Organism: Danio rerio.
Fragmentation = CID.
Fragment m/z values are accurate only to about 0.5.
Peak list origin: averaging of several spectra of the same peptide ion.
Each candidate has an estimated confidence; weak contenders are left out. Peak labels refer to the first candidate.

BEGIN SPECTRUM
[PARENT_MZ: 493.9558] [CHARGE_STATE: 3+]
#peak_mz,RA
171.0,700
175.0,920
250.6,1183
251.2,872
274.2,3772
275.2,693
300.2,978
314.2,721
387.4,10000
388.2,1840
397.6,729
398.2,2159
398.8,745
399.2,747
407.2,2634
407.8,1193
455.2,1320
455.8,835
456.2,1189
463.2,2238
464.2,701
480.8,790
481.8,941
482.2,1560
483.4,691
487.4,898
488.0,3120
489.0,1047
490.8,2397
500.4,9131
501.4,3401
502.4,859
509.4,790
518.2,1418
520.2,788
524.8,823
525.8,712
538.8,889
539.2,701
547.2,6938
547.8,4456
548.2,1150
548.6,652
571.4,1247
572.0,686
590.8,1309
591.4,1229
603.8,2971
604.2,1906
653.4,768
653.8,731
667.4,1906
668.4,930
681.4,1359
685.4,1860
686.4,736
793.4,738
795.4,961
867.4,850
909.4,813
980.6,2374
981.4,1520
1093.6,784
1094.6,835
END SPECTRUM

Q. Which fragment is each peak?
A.
* 175.0 = y1
* 274.2 = y2
* 300.2 = b6^2+
* 387.4 = b4
* 388.2 = b4 iso1
* 487.4 = b9-H2O^2+
* 490.8 = y8^2+
* 500.4 = b5
* 501.4 = b5 iso1
* 547.2 = y9^2+
* 603.8 = b11^2+
* 653.4 = b12^2+
* 980.6 = y8
* 981.4 = y8 iso1
* 1093.6 = y9

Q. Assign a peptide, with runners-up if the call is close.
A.
1. ALSDLVKYTKSVR (0.95)

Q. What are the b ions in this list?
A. b4, b5, b6, b11 and b12.